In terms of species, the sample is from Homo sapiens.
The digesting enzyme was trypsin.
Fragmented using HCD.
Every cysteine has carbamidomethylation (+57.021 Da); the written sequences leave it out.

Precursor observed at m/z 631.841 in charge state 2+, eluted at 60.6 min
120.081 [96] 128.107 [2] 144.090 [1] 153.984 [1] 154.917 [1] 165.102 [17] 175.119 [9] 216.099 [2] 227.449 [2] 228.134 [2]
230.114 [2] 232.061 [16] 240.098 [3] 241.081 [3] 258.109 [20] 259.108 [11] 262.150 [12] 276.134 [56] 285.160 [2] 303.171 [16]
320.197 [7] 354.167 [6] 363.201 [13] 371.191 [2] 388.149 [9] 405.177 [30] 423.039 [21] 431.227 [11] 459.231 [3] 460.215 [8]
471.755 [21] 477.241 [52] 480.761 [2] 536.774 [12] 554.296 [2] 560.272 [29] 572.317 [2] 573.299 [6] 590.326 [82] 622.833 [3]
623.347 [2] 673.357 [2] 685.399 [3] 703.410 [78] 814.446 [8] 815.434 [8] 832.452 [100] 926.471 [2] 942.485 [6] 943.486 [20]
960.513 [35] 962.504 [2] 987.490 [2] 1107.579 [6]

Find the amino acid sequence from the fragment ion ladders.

With m/z 631.841 and charge 2+, the precursor has a neutral mass of 1261.667 Da.

The y ladder begins at 19.018 (water plus a proton) and is read from the C-terminus:
y1 175.119: +156.101 = R
y2 262.150: +87.031 = S
y3 363.201: +101.051 = T
y4 477.241: +114.040 = N
y5 590.326: +113.085 = L/I
y6 703.410: +113.084 = L/I
y7 832.452: +129.042 = E
y8 960.513: +128.061 = Q
y9 1107.579: +147.066 = F
Remaining mass between the last y ion and MH+: 155.10 = L/I with the terminal +42.01

b ions in order from the N-terminus, measured from a proton (1.007):
b? 303.171: +302.164 = residues left unassigned
b? 431.227: +128.056 = Q
b? 560.272: +129.045 = E
b? 673.357: +113.085 = L/I

The match is [Acetyl]-LFQEILNTSR (calculated mass 1261.667 Da). These steps cannot tell L from I.

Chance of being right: 99%
Ion assignments:
* 120.081 = imm(F)
* 128.107 = a1
* 175.119 = y1
* 216.099 = internal NT
* 228.134 = internal LN
* 230.114 = internal QE-28
* 240.098 = internal QE-18
* 258.109 = internal QE
* 262.150 = y2
* 276.134 = internal FQ
* 285.160 = b2-18
* 303.171 = b2
* 363.201 = y3
* 371.191 = internal QEI
* 405.177 = internal FQE
* 431.227 = b3
* 459.231 = y4-18
* 460.215 = y4-17
* 471.755 = y8-18^2
* 477.241 = y4
* 480.761 = y8^2
* 554.296 = y9^2
* 560.272 = b4
* 572.317 = y5-18
* 573.299 = y5-17
* 590.326 = y5
* 622.833 = prec-18^2
* 673.357 = b5
* 685.399 = y6-18
* 703.410 = y6
* 814.446 = y7-18
* 832.452 = y7
* 943.486 = y8-17
* 960.513 = y8
* 1107.579 = y9